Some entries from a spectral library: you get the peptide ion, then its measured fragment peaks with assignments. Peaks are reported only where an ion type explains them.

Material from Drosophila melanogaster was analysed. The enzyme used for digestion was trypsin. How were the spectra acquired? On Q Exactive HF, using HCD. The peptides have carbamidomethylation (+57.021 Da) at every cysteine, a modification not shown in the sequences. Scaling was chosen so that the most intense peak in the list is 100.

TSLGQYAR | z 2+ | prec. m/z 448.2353
BEGIN PEAKS
{74.061, 21} = a1
{84.045, 3} = immonium Q-NH3
{86.097, 100} = immonium L/I
{101.071, 2} = immonium Q
{136.076, 9} = immonium Y
{161.092, 26} = a2
{171.077, 7} = b2-H2O
{171.113, 2} = int(LG)
{173.128, 12} = int(SL-CO)
{175.119, 18} = y1
{183.113, 2} = int(SL-H2O)
{189.087, 17} = b2
{201.123, 9} = int(SL)
{246.156, 2} = y2
{284.160, 4} = b3-H2O
{392.191, 3} = y3-NH3
{409.220, 10} = y3
{537.280, 8} = y4
{577.276, 3} = y5-NH3
{594.299, 54} = y5
{707.385, 19} = y6
END PEAKS
Reliability: 99%

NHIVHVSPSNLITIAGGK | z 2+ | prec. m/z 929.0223
BEGIN PEAKS
{129.102, 22} = y1-H2O
{130.086, 4} = y1-NH3
{147.113, 5} = y1
{204.135, 5} = y2
{235.082, 18} = b2-NH3
{237.134, 3} = int(VH)
{252.109, 100} = b2
{261.157, 23} = y3
{299.171, 3} = int(IAGG)
{332.193, 38} = y4
{347.181, 5} = b3-H2O
{348.167, 13} = b3-NH3
{350.221, 3} = int(HIV)
{365.193, 92} = b3
{445.278, 16} = y5
{447.233, 6} = b4-NH3
{464.263, 42} = b4
{534.275, 3} = b10-H2O++
{543.280, 17} = b10++
{546.326, 31} = y6
{573.325, 4} = a5
{584.293, 9} = b5-NH3
{591.307, 3} = b11-NH3++
{599.821, 37} = b11++
{601.321, 34} = b5
{656.369, 5} = b12++
{659.414, 5} = y7
{672.396, 6} = a6
{683.365, 10} = b6-NH3
{697.394, 5} = y14++
{697.883, 37} = b13-H2O++
{700.390, 39} = b6
{706.886, 12} = b13++
{769.417, 6} = b7-H2O
{787.421, 13} = b7
{920.513, 19} = precursor-NH3++
{1070.629, 32} = y11
{1157.657, 60} = y12
{1198.641, 11} = b11
{1256.717, 22} = y13
{1311.711, 12} = b12
{1393.787, 50} = y14
{1492.853, 34} = y15
{1605.935, 4} = y16
{1606.932, 4} = y16 isotope
END PEAKS
Reliability: 99%

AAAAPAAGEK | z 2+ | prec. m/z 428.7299
BEGIN PEAKS
{70.066, 23} = immonium P
{84.045, 8} = immonium E-H2O
{84.082, 34} = immonium K-NH3
{102.056, 4} = immonium E
{115.087, 100} = a2
{129.103, 34} = y1-H2O
{130.087, 7} = y1-NH3
{143.082, 77} = b2
{147.113, 28} = y1
{214.119, 63} = b3
{240.135, 8} = int(AAP)
{286.655, 36} = y6++
{333.177, 6} = y3
{404.215, 9} = y4
{426.202, 6} = int(PAAGE)
{475.252, 10} = y5
{572.306, 59} = y6
END PEAKS
Reliability: 99%

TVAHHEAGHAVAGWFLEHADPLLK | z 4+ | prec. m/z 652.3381
BEGIN PEAKS
{181.108, 7} = int(AH-CO)
{183.149, 13} = int(PL-CO)
{201.124, 25} = b2
{209.103, 20} = int(AH)
{211.144, 14} = int(PL)
{242.186, 3} = y2-H2O
{244.109, 3} = int(GW)
{260.197, 34} = y2
{266.124, 3} = int(AGH)
{267.109, 9} = int(HE)
{315.145, 3} = int(AGW)
{324.132, 17} = int(HAD)
{324.227, 11} = int(PLL)
{381.225, 4} = a4
{397.236, 14} = y7++
{409.218, 12} = b4
{453.173, 8} = int(EHAD)
{470.334, 100} = y4
{470.724, 42} = b9++
{506.241, 52} = b10++
{518.286, 8} = y9++
{546.272, 7} = b5
{555.776, 21} = b11++
{585.364, 9} = y5
{591.294, 16} = b12++
{619.807, 24} = b13++
{656.398, 18} = y6
{675.326, 8} = b6
{712.844, 10} = b14++
{713.005, 16} = b20+++
{733.371, 9} = y20+++
{746.360, 8} = b7
{748.894, 10} = y13++
{786.382, 15} = b15++
{786.880, 16} = b15++ isotope
{793.458, 26} = y7
{798.431, 3} = y14++
{803.382, 20} = b8
{842.914, 7} = b16++
{912.442, 4} = a9
{922.503, 19} = y8
{940.445, 7} = b9
{1011.483, 10} = b10
{1035.591, 14} = y9
{1069.003, 6} = b20++
{1110.540, 3} = b11
{1182.640, 12} = y10
{1425.745, 3} = y12
END PEAKS
Reliability: 99%